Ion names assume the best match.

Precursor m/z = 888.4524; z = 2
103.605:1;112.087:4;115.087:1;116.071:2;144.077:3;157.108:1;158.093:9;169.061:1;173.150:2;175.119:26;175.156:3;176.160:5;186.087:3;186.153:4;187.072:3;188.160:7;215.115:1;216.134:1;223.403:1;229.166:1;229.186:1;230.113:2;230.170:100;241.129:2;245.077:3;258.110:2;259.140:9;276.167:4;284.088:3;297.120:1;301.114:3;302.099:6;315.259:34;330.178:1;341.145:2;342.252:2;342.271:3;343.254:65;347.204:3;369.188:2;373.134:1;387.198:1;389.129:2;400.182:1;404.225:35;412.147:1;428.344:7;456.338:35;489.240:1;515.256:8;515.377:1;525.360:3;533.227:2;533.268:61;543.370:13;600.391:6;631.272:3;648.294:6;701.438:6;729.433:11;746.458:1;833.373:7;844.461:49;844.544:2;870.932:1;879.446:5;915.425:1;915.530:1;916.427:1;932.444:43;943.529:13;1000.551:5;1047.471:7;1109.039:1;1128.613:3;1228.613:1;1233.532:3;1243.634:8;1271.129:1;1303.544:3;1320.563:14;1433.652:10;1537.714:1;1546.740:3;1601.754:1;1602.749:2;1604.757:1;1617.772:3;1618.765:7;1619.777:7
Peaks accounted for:
m/z 175.119: y1
m/z 276.167: y2
m/z 347.204: y3
m/z 404.225: y4
m/z 533.268: y5
m/z 648.294: y6
m/z 833.373: y8
m/z 932.444: y9
m/z 1047.471: y10
m/z 1233.532: y12
m/z 1320.563: y13
m/z 1433.652: y14
m/z 343.254: b1
m/z 456.338: b2
m/z 543.370: b3
m/z 600.391: b4
m/z 729.433: b5
m/z 844.461: b6
m/z 943.529: b7
m/z 1000.551: b8
m/z 1128.613: b9
m/z 1243.634: b10
m/z 157.108: y1-18
m/z 158.093: y1-17
m/z 259.140: y2-17
m/z 330.178: y3-17
m/z 387.198: y4-17
m/z 515.256: y5-18
m/z 631.272: y6-17
m/z 1303.544: y13-17
m/z 525.360: b3-18
m/z 315.259: a1
m/z 428.344: a2
m/z 515.377: a3
m/z 701.438: a5
m/z 915.530: a7
m/z 879.446: parent-18(2+)
m/z 169.061: int(GE-18)
m/z 186.087: int(GQ)
m/z 187.072: int(GE)
m/z 230.113: int(GAT)
m/z 245.077: int(ED)
m/z 258.110: int(EGA)
m/z 284.088: int(GED-18)
m/z 301.114: int(GQD)
m/z 302.099: int(GED)
m/z 373.134: int(QDE)
m/z 389.129: int(SGED)
m/z 400.182: int(DVGQ)
m/z 112.087: imm. R-17
m/z 230.170: tag ion
Likeliest peptide: (tmt)-LLSGEDVGQDEGATR
Posterior probability: 0.99
Modified residues: a TMT 6/10/11-plex tag on the N-terminus
Mass error: +0.1 ppm
Share of listed intensity explained: 89%
Source protein: Spectrin beta chain, erythrocytic (Sptb, P15508)
Residues: 757-771
Protein's organism: Mus musculus
Residues the ladder does not order: none

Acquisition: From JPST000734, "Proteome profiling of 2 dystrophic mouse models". Source organism: Mus musculus. Recorded for this sample: strain: C57BL/6 background; material: tibialis anterior muscle; health: mixed: healthy and Duchenne muscular dystrophy models; multiplexed genotypes: wild type, mdx, mdx52 (3 mice each); fraction: IEF fraction 07. Protease: trypsin. Run on Q Exactive, fragmented with HCD.